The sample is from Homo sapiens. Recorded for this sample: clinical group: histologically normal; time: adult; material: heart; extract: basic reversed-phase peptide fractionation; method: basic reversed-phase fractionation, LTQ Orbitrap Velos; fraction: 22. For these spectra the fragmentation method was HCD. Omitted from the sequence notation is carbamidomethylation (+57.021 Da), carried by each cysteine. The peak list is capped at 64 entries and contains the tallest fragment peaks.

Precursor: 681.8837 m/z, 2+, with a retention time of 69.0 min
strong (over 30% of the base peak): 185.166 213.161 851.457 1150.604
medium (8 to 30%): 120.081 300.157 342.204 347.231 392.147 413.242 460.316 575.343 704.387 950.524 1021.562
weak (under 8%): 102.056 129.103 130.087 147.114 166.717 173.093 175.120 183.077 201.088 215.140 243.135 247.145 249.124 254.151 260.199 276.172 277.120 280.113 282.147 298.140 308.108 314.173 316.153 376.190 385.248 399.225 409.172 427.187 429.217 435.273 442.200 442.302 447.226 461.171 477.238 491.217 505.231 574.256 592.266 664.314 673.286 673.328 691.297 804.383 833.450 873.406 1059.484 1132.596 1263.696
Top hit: VIEAVFEDLSLK, 0.99
Mods: none | Chemical formula: C63H103N13O20 | Calculated mass: 1361.7442 Da | Precursor mass error: +6.3 ppm | Share of listed intensity explained: 89% | Bonds covered: 11 of 11 | Taxon: Homo sapiens | Neutral mass: 1361.753 Da | Residues the ladder does not order: none
Annotation:
| m/z | ion |
|---|---|
| 102.056 | immonium E |
| 120.081 | immonium F |
| 129.103 | y_1-H2O |
| 130.087 | y_1-NH3 |
| 147.114 | y_1 |
| 173.093 | EA-CO internal |
| 183.077 | EA-H2O internal |
| 185.166 | a_2 |
| 201.088 | EA internal |
| 213.161 | b_2 |
| 215.140 | IE-CO internal |
| 243.135 | IE internal |
| 247.145 | VF internal |
| 249.124 | FE-CO internal |
| 260.199 | y_2 |
| 277.120 | FE internal |
| 282.147 | EAV-H2O internal |
| 298.140 | DLS-H2O internal |
| 300.157 | EAV internal |
| 314.173 | IEA internal |
| 316.153 | DLS internal |
| 342.204 | b_3 |
| 347.231 | y_3 |
| 376.190 | VFE internal |
| 385.248 | a_4 |
| 392.147 | FED internal |
| 413.242 | b_4 |
| 442.302 | y_4-H2O |
| 447.226 | EAVF internal |
| 460.316 | y_4 |
| 491.217 | VFED internal |
| 505.231 | FEDL internal |
| 575.343 | y_5 |
| 704.387 | y_6 |
| 833.450 | y_7-H2O |
| 851.457 | y_7 |
| 950.524 | y_8 |
| 1021.562 | y_9 |
| 1132.596 | y_10-H2O |
| 1150.604 | y_10 |
| 1263.696 | y_11 |